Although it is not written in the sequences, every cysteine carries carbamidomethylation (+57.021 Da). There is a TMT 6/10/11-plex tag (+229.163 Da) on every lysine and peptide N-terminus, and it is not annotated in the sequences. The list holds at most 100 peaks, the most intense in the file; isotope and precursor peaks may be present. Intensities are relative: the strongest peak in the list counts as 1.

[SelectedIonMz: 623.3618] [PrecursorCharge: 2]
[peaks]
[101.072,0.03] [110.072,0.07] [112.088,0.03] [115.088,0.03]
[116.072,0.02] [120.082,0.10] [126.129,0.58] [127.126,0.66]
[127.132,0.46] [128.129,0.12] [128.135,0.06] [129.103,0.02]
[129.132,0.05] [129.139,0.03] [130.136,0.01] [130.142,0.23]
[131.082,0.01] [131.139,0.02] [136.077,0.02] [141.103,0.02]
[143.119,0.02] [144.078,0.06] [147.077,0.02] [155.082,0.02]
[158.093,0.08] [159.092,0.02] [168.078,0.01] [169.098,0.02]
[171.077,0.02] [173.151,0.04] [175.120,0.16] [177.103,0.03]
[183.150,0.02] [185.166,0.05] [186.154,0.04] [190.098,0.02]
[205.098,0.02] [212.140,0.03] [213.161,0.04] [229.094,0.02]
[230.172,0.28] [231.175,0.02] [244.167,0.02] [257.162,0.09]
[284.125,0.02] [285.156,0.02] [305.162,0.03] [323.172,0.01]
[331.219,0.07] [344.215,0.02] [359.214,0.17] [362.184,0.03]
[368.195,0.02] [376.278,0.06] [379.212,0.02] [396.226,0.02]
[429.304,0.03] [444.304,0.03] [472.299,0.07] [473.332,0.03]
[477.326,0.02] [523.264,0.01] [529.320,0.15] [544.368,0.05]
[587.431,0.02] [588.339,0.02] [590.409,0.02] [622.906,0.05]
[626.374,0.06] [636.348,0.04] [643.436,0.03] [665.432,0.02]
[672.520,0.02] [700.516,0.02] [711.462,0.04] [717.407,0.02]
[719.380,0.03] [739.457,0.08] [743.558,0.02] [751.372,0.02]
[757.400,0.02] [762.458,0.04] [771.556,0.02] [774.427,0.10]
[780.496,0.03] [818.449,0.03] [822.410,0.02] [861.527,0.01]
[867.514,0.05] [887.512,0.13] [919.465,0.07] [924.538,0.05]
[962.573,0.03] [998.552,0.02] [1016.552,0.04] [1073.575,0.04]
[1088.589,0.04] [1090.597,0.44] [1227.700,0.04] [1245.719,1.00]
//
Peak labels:
mz,ion
101.07,Q immonium
112.09,R-17 immonium
120.08,F immonium
126.13,reporter
127.13,reporter
127.13,reporter
128.13,reporter
128.14,reporter
129.13,reporter
129.14,reporter
130.14,reporter
130.14,reporter
131.14,reporter
158.09,y1-17
175.12,y1
230.17,whole tag
231.18,whole tag isotope
305.16,y2-17
331.22,a1
359.21,b1
362.18,y3-17
379.21,y3
396.23,int(GPLQ)
444.30,a2
472.30,b2
529.32,b3
626.37,b4
711.46,a5
717.41,y6
739.46,b5
757.40,y7-17
774.43,y7
867.51,b6
887.51,y8
924.54,b7
1245.72,precursor
Peptide matches:
* EIGPLQGFR (prob. 99%)
Modified residues: only the fixed ones
Molecular formula: C54[13C]4H93N14[15N]O15
Theoretical neutral mass: 1244.7080 Da
Error: +0.8 ppm
Share of listed intensity explained: 69%
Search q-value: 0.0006

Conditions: The sample originates from Cupriavidus necator H16. enzyme=trypsin. Acquired on Q Exactive. Note that fragments of known charge are reported as if singly charged.